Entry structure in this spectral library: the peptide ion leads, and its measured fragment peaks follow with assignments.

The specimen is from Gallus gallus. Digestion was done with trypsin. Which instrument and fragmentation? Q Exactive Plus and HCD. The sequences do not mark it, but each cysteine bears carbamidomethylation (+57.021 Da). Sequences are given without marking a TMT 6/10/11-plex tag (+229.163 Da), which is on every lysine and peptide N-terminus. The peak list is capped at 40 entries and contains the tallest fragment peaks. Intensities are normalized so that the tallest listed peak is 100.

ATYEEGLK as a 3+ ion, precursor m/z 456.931
376.275 [100] = y1
136.076 [48] = Imm-Y
102.055 [36] = Imm-E
230.170 [34] = cleaved tag
343.254 [27]
489.359 [26] = y2
402.254 [25] = b2
694.360 [25] = b4
565.318 [23] = b3
546.381 [23] = y3
110.071 [22]
459.275 [22]
880.425 [12] = b6
143.118 [11]
433.297 [10]
301.207 [10] = b1
220.657 [9]
537.322 [9] = a3
387.262 [9]
471.822 [8]
618.401 [8]
248.180 [8]
622.334 [7]
175.119 [7]
666.365 [7] = a4
315.259 [6]
241.081 [6]
823.401 [5] = b5
594.344 [5]
675.423 [5] = y4
751.378 [5]
375.272 [5]
585.301 [5]
331.217 [4]
120.081 [4]
547.307 [4] = b3-H2O
407.301 [4]
386.258 [4]
384.245 [4] = b2-H2O
627.393 [3]
Certainty: near certain

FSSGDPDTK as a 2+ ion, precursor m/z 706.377
723.351 [100] = b5
230.170 [92] = cleaved tag
689.403 [87] = y4
477.323 [55] = y2
110.071 [28]
1254.620 [28]
376.276 [23] = y1
248.180 [21]
377.236 [18] = b1
935.422 [16] = b7
1253.606 [15]
673.893 [15]
175.118 [12]
1035.494 [11]
349.242 [11] = a1
136.075 [11]
289.161 [9]
651.369 [9]
464.267 [9] = b2
301.207 [9]
1182.574 [8]
670.376 [7]
562.822 [7]
494.296 [7]
594.357 [7]
176.159 [7]
410.707 [7]
1036.483 [6] = b8
697.364 [6] = prec-H2O 2+
188.159 [6]
507.287 [6]
1418.164 [6]
1131.348 [6]
516.282 [6]
544.290 [6]
597.297 [5]
1149.462 [5]
1052.967 [5]
669.876 [5]
556.878 [5]
Certainty: near certain

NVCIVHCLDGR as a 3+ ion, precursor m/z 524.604
110.071 [100] = Imm-H
232.140 [83] = y2
603.313 [72] = b3
620.280 [51] = y5
716.394 [48] = b4
757.338 [46] = y6
443.280 [34] = b2
815.462 [32] = b5
512.298 [27]
379.173 [24] = y6 2+
175.119 [21] = y1
133.043 [21] = Imm-C(cam)
230.170 [20] = cleaved tag
344.212 [19] = b1
856.405 [14] = y7
688.400 [14] = a4
444.300 [14]
460.249 [13] = y4
460.308 [12]
116.016 [12]
256.654 [11]
298.096 [11] = internal-HC
158.092 [11] = y1-NH3
575.315 [10] = a3
302.159 [10]
415.285 [9] = a2
246.127 [8]
787.460 [8]
526.206 [8] = internal-HCLD
786.450 [8]
155.092 [8]
376.275 [7]
476.766 [7] = b6 2+
698.393 [7]
347.167 [6] = y3
215.113 [6] = y2-NH3
262.150 [6]
557.384 [6]
625.385 [6]
112.087 [6] = Imm-R-NH3
Certainty: near certain